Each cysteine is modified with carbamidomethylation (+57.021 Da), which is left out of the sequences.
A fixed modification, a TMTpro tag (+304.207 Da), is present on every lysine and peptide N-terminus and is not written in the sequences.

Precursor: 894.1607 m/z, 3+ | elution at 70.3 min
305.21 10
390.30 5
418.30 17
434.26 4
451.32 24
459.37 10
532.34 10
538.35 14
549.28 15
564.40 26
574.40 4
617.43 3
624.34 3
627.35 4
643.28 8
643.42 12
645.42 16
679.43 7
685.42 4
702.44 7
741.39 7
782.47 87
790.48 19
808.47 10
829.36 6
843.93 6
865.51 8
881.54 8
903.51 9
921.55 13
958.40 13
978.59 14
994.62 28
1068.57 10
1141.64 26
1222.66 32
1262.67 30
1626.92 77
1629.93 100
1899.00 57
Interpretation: EDIIQGFRYGSDIVPFSK at M+1 (prob. 0.99)
Theoretical neutral mass: 2678.4565 Da
Bond coverage: 10 of 17
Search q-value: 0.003
Taxon: Homo sapiens
Measured neutral mass: 2679.460 Da (M+1 peak)
Order not shown by the fragments: I3-Q5, G6-Y9, G10-D12
Explained peaks: 782.47 -> y4, 994.62 -> y6, 451.32 -> y1, 549.28 -> b2, 538.35 -> y2, 305.21 -> tag ion, 903.51 -> b5, 881.54 -> y5, 685.42 -> y3, 434.26 -> b1, 627.35 -> y9++

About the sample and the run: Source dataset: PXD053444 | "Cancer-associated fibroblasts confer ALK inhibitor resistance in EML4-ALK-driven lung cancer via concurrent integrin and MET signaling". Origin (species): Homo sapiens. Urea lysis, reduction/alkylation, Lys-C digestion, TMTpro 16-plex labelling, pooling, high-pH reversed-phase fractionation into 24 concatenated fractions; nanoLC C18 120-min gradient, Q Exactive HF-X, top-20 DDA. Conditions of this sample: run type: fraction series; extract: whole proteome (no phospho-enrichment); tmt channels: vehicle (DMSO) or ALK inhibitor (AL1), monoculture or coculture with fibroblasts, 4 replicates each; fraction: 19.